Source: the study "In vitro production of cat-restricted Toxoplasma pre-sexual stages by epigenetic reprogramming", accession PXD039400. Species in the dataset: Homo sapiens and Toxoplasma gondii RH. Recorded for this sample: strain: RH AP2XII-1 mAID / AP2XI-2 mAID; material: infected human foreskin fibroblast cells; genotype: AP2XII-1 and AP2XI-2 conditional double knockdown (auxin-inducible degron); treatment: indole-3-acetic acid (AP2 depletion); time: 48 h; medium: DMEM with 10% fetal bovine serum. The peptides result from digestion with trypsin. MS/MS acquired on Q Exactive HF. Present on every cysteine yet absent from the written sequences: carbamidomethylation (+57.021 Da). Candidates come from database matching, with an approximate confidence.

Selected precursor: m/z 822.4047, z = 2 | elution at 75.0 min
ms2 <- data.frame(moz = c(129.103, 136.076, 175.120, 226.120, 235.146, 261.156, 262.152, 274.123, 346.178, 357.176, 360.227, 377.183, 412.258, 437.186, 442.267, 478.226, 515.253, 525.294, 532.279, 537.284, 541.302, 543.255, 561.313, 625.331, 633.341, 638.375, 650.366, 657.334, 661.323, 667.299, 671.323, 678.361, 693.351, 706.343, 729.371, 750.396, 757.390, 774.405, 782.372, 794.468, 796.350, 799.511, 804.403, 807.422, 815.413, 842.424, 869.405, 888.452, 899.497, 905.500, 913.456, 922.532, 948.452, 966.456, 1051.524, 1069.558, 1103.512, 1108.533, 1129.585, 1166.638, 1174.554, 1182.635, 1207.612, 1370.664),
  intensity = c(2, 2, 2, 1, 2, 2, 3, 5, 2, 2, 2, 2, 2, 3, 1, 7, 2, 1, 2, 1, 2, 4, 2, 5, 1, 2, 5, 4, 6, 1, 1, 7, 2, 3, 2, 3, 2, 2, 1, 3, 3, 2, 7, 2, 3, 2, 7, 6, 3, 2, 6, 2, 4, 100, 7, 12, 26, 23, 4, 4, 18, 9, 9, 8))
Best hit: GELGLAHPYLDSESR, confident
Formula: C71H110N20O25 | Calculated monoisotopic mass: 1642.7951 Da | Matched intensity: 53% | Protein: ThiF family protein (BN1205_095620, A0A125YS80) | Residues: 636-650 | Protein's organism: Toxoplasma gondii | Measured neutral mass: 1642.795 Da | Stretches of unproven order: G1-E2, L3-G4, L10-D11, S12-E13
Ion assignments: Y immonium 136.076 | y(1) 175.120 | y(2) 262.152 | b(4) 357.176 | y(4) 478.226 | b(6) 541.302 | y(9)-H2O²⁺ 543.255 | a(7) 650.366 | b(7) 678.361 | y(6) 706.343 | y(13)²⁺ 729.371 | b(8)-H2O 757.390 | y(7) 869.405 | y(8)-H2O 948.452 | y(8) 966.456 | y(9) 1103.512 | y(10) 1174.554
Probably co-isolated: LCYVGYNIEQEQK [z=2] - b(2) 274.123 | b(3) 437.186 | y(4) 532.279 | y(6) 774.405 | y(7) 888.452 | y(9) 1108.533 | y(11) 1370.664